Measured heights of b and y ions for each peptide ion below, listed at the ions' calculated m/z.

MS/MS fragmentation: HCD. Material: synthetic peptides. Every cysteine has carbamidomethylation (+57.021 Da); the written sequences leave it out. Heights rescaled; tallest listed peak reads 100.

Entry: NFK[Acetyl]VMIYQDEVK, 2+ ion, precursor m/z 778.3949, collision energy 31
147.113:9.0% y1
246.181:8.0% y2
262.119:12.0% b2
375.224:6.0% y3
432.224:100.0% b3
490.251:17.0% y4
531.293:15.0% b4
618.309:14.0% y5
647.839:1.0% y10^2
662.333:5.0% b5
775.417:2.0% b6
781.373:52.0% y6
894.457:35.0% y7
1025.497:96.0% y8
1124.566:70.0% y9
1294.671:26.0% y10

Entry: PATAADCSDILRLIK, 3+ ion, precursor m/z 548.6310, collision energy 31
147.113:35.0% y1
169.097:32.0% b2
187.144:1.0% y3^2
260.197:11.0% y2
270.145:11.0% b3
341.182:5.0% b4
373.281:3.0% y3
378.279:8.0% y6^2
412.219:3.0% b5
435.792:1.0% y7^2
527.246:7.0% b6
529.382:7.0% y4
559.324:18.0% y9^2
616.837:14.0% y10^2
636.306:14.0% b12^2
642.466:13.0% y5
652.356:42.0% y11^2
687.874:29.0% y12^2
692.848:11.0% b13^2
738.398:90.0% y13^2
749.390:3.0% b14^2
755.550:9.0% y6
773.917:100.0% y14^2
889.336:3.0% b9
957.609:13.0% y8
1117.640:6.0% y9
1232.667:6.0% y10
1303.704:3.0% y11

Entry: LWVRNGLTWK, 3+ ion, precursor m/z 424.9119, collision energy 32
147.113:59.8% y1
300.171:10.3% b2
333.192:35.6% y2
434.240:16.1% y3
437.748:8.0% y7^2
487.283:100.0% y8^2
563.811:2.3% b9^2
580.322:97.7% y9^2
604.345:3.4% y5
718.388:4.6% y6
726.405:16.1% b6
874.489:4.6% y7
940.536:1.1% b8
973.558:3.4% y8

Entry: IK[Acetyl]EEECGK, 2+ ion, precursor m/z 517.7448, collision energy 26
147.113:2.0% y1
204.134:4.0% y2
284.197:45.0% b2
364.165:8.0% y3
413.239:7.0% b3
461.203:40.0% y7^2
493.208:6.0% y4
542.282:2.0% b4
622.250:16.0% y5
671.325:1.0% b5
751.293:100.0% y6
921.398:33.0% y7

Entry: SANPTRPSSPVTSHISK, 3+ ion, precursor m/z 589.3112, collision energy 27
147.113:2.0% y1
159.076:14.0% b2
234.145:2.0% y2
273.119:5.0% b3
434.748:9.0% y8^2
498.249:1.0% b10^2
570.306:1.0% y11^2
571.320:2.0% y5
672.367:9.0% y6
698.881:5.0% y13^2
747.407:100.0% y14^2
771.436:2.0% y7
804.429:34.0% y15^2
810.410:4.0% b16^2
839.947:1.0% y16^2
868.489:3.0% y8
898.438:3.0% b9

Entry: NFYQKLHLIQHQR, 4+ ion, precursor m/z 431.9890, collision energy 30
175.119:38.0% y1
220.622:18.0% y3^2
284.651:5.0% y4^2
303.178:41.0% y2
311.179:5.0% y7^3
341.193:16.0% y5^2
348.874:2.0% y8^3
397.735:20.0% y6^2
440.236:74.0% y3
466.265:75.0% y7^2
488.613:7.0% y11^3
522.807:29.0% y8^2
537.635:1.0% y12^3
568.295:100.0% y4
586.854:10.0% y9^2
650.883:3.0% y10^2
681.379:82.0% y5
732.415:4.0% y11^2
794.463:47.0% y6